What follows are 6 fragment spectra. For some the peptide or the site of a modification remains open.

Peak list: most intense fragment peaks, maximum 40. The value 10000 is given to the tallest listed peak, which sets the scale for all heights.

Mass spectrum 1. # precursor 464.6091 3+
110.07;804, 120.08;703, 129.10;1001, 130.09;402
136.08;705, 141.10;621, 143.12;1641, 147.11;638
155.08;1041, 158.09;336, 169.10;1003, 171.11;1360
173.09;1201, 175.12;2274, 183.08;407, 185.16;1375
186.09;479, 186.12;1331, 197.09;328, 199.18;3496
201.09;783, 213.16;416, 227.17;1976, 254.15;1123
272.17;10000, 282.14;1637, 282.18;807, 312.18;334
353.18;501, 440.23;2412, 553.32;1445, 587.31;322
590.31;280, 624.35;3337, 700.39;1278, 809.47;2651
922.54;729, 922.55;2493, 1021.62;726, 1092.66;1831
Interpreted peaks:
y1 +R	175.12
y2 +H	312.18
y4 +GA	440.23
y5 +I	553.32
y6 +A	624.35
y7 +K(cam)	809.47
y8 +L	922.55
y9 +V	1021.62
y10 +A	1092.66
b2 +EA	201.09
y1-NH3	158.09
b2-H2O	183.08
b3-H2O	282.14
b4-H2O	353.18
a2	173.09
internal-AV-CO	143.12
internal-AV	171.11
internal-VL-CO	185.16
internal-VL	213.16
imm. H	110.07
Match: EAVAVLK(cam)AIGAHR
Assignment confidence: highly likely
Precursor mass error: +0.7 ppm
Neutral mass: 1390.805 Da

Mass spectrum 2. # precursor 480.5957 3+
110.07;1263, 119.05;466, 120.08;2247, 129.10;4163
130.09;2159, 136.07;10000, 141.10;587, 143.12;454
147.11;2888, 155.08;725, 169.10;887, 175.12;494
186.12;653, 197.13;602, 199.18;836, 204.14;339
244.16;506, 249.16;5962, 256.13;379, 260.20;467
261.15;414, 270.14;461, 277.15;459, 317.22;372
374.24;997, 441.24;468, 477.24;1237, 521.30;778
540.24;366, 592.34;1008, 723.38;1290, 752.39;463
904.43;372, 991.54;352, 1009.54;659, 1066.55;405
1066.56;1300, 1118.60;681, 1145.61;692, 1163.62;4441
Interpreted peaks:
y1 +K	147.11
y2 +L	260.20
y3 +G	317.22
y4 +G	374.24
y5 +F	521.30
y5(2+)	261.15
y6 +A	592.34
y7 +M	723.38
y9 +TK(cam)	1009.54
y10 +G	1066.56
y11 +P	1163.62
b2 +YI	277.15
y1-H2O	129.10
y1-NH3	130.09
y9-H2O	991.54
y11-H2O	1145.61
a2	249.16
internal-PG	155.08
internal-PGT	256.13
internal-PGTK(cam)	441.24
imm. F	120.08
imm. Y	136.07
Match: YIPGTK(cam)MAFGGLK
Assignment confidence: more likely than not
Neutral mass: 1438.765 Da

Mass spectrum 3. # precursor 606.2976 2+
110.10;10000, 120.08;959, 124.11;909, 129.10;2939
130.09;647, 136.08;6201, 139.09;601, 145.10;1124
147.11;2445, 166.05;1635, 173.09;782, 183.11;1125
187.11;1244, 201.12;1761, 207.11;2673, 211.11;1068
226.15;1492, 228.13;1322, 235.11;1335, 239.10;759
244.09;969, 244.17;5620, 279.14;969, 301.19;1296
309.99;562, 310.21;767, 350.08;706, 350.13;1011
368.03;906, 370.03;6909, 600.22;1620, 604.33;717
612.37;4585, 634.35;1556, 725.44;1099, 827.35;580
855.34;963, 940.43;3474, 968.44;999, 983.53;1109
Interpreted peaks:
y1 +K	147.11
y2 +P	244.17
y6	612.37
b2 +YA	235.11
b3 +D	350.13
b5 +LD(na)	600.22
b8 +PSA	855.34
b9 +L	968.44
y1-H2O	129.10
y1-NH3	130.09
y2-H2O	226.15
a2	207.11
a8	827.35
a9	940.43
imm. Y	136.08
Match: YADLDPSALPK with a sodium ion in place of a proton (+21.982 Da); the site is not settled
Assignment confidence: highly likely
Neutral mass: 1210.581 Da

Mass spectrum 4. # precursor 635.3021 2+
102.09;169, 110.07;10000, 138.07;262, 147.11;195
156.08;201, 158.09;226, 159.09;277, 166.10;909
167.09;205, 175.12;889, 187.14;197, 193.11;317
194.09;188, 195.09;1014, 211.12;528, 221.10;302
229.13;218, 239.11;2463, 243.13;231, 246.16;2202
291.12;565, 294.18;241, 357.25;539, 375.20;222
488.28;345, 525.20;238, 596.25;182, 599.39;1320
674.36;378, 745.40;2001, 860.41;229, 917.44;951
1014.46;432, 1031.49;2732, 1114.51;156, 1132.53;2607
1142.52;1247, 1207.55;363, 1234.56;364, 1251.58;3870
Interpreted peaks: -
Match: no confident match
Neutral mass: 1268.590 Da

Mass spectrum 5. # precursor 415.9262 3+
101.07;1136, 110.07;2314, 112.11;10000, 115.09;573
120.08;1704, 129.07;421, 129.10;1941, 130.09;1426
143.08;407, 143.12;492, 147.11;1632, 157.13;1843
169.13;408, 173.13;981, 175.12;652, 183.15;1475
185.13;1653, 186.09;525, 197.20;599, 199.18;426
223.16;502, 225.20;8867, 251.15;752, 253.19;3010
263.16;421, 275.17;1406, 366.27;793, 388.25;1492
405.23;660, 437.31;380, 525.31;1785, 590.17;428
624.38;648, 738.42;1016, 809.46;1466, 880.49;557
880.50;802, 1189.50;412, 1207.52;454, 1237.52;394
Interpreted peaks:
y1 +K	147.11
y3 +GA	275.17
y4 +L	388.25
y5 +H	525.31
y5(2+)	263.16
y6 +V	624.38
y7 +N	738.42
y8 +A	809.46
y8(2+)	405.23
y9 +A	880.50
b2 +(+26)-LL	253.19
b3 +L	366.27
b4 +A	437.31
y1-H2O	129.10
y1-NH3	130.09
a1	112.11
a2	225.20
internal-GA-CO	101.07
internal-AA-CO	115.09
internal-GA	129.07
internal-AA	143.08
internal-LA-CO	157.13
internal-LA	185.13
internal-AN	186.09
internal-HL-CO	223.16
internal-HL	251.15
imm. H	110.07
Match: (+26)-LLLAANVHLGAK
Assignment confidence: more likely than not
Neutral mass: 1244.757 Da

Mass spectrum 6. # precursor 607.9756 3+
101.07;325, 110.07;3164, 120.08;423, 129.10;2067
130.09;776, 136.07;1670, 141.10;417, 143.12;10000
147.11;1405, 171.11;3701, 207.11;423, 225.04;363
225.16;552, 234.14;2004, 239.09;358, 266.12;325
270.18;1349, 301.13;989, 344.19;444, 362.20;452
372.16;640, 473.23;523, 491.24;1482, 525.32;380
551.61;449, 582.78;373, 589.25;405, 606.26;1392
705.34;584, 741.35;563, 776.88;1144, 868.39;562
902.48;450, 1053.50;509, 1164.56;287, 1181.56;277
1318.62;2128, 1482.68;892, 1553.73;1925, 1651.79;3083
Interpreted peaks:
y1 +K	147.11
y2 +S	234.14
y3 +Q	362.20
y4 +E	491.24
y5 +D	606.26
y6 +V	705.34
y7 +Y	868.39
y8 +K(cam)	1053.50
y9 +Q	1181.56
y10 +H	1318.62
y11(2+) +Y	741.35
y12(2+) +A	776.88
y13 +V	1651.79
b2 +GL	171.11
b3 +V	270.18
y1-H2O	129.10
y1-NH3	130.09
y3-H2O	344.19
y4-H2O	473.23
y5-NH3	589.25
y9-NH3	1164.56
y9-NH3(2+)	582.78
a2	143.12
internal-HQ	266.12
internal-YH	301.13
internal-AYH	372.16
imm. Q	101.07
imm. H	110.07
imm. Y	136.07
Match: GLVAYHQK(cam)YVDEQSK
Assignment confidence: more likely than not
Neutral mass: 1820.905 Da

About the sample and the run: Organism: Saccharomycopsis capsularis. Cells scraped from YM agar after 24 days; Preomics iST lysis, LysC/trypsin digestion, optional iST fractionation; C18 nanoLC (60 or 180 min gradient) on Q Exactive, data-dependent top-12 HCD. Proteins were proteolysed with trypsin. Tandem mass spectra were obtained on Q Exactive. Peaks come from MaxQuant's processed lists, in which most multiply charged fragments are given as 1+.